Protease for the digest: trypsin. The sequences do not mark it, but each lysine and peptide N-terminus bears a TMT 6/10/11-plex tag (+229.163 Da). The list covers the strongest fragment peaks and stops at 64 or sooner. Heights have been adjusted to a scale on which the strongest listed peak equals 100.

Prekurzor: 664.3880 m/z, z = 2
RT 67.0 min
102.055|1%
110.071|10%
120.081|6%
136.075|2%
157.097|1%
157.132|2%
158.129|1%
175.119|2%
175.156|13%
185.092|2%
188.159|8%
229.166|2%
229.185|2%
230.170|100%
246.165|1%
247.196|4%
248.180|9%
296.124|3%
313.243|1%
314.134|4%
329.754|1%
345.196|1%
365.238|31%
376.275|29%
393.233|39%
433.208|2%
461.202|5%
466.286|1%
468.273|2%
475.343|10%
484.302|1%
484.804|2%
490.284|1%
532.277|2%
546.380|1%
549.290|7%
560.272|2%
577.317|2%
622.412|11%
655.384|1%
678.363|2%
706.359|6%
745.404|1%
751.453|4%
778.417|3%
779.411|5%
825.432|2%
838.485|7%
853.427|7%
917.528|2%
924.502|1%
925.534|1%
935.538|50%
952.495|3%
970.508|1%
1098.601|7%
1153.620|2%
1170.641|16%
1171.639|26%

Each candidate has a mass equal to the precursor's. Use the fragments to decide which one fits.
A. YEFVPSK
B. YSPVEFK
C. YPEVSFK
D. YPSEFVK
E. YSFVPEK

Option: D; peptide: YPSEFVK.

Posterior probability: 0.99
Peaks accounted for: 102.06 immonium E | 120.08 immonium F | 136.08 immonium Y | 157.10 int. PS-CO | 185.09 int. PS | 230.17 whole tag | 296.12 int. PSE-H2O | 314.13 int. PSE | 365.24 a1 | 376.28 y1 | 393.23 b1 | 461.20 int. PSEF | 468.27 y6²⁺ | 475.34 y2 | 490.28 b2 | 560.27 int. PSEFV | 577.32 b3 | 622.41 y3 | 655.38 precursor-H2O²⁺ | 678.36 a4 | 706.36 b4 | 751.45 y4 | 825.43 a5 | 838.49 y5 | 853.43 b5 | 917.53 y6-H2O | 924.50 a6 | 935.54 y6 | 952.50 b6